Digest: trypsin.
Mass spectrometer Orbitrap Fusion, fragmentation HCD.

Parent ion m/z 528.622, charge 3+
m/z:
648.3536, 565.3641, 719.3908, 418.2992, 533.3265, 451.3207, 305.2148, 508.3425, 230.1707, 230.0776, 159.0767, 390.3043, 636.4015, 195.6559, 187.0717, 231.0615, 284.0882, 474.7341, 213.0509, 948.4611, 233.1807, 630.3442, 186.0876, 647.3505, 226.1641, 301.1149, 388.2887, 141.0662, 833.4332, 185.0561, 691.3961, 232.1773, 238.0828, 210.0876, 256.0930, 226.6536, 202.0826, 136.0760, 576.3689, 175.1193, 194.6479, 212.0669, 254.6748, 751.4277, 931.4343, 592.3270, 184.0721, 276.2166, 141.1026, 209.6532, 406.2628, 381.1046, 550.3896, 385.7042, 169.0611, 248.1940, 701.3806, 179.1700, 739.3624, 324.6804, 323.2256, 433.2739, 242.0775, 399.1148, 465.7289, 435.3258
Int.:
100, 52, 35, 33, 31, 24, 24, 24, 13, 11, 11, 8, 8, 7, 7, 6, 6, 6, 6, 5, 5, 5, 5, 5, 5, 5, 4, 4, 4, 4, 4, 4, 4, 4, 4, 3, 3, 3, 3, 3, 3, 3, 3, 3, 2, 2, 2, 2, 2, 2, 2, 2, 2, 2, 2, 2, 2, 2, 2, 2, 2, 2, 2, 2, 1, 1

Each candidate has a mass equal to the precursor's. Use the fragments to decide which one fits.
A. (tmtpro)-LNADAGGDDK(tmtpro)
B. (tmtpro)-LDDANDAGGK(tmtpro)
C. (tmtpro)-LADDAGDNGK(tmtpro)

Answer: B
How many b and y ions does each candidate match? 3 for A, 13 for B and 6 for C.

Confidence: secure, 99%
Identified fragments: 451.32 y1 +K(tmtpro), 226.16 y1²⁺, 508.34 y2 +G, 254.67 y2²⁺, 565.36 y3 +G, 636.40 y4 +A, 751.43 y5 +D, 418.30 b1 +(tmtpro)-L, 533.33 b2 +D, 648.35 b3 +D, 719.39 b4 +A, 833.43 b5 +N, 948.46 b6 +D, 630.34 b3-H2O, 701.38 b4-H2O, 931.43 b6-NH3, 390.30 a1, 691.40 a4, 159.08 DA-CO internal, 186.09 AN internal, 187.07 DA internal, 202.08 ND-CO internal, 230.08 ND internal, 231.06 DD internal, 301.11 DAN internal, 305.21 cleaved tag